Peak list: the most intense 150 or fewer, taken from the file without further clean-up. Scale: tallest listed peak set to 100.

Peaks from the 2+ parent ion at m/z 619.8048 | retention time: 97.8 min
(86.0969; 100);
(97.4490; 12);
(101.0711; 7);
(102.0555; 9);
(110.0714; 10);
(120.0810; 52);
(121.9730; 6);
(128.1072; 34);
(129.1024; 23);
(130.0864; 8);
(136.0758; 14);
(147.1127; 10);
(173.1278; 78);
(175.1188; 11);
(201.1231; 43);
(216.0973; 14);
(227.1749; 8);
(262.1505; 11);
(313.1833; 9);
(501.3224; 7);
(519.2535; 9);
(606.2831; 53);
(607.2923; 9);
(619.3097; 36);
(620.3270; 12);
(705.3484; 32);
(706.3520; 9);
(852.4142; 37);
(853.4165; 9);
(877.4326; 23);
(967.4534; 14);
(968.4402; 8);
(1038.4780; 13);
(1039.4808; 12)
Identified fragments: 175.12 [y1 +R], 262.15 [y2 +S], 519.25 [y5 +GAE], 606.28 [y6 +S], 705.35 [y7 +V], 852.41 [y8 +F], 967.45 [y9 +D], 1038.48 [y10 +A], 201.12 [b2 +SI], 173.13 [a2], 216.10 [internal SGA], 86.10 [imm. L/I], 102.06 [imm. E], 120.08 [imm. F], 607.29 [y6 iso1], 706.35 [y7 iso1], 853.42 [y8 iso1], 1039.48 [y10 iso1]
Candidate peptides:
- SIADFVSGAESR: very strong
Modifications: none
Calculated monoisotopic mass: 1237.5939 Da
Mass error: +0.9 ppm
Cleavages seen: 8 of 11
Organism: Mus musculus
Precursor neutral mass: 1237.595 Da

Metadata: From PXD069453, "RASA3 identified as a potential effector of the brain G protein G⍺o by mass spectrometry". The sample originates from Mus musculus. Recorded for this sample: material: whole brain lysate immunoprecipitate; treatment: control IgG IP; extract: gel plug in-gel tryptic digest. The protease here was trypsin. Instrument used: Q Exactive Plus.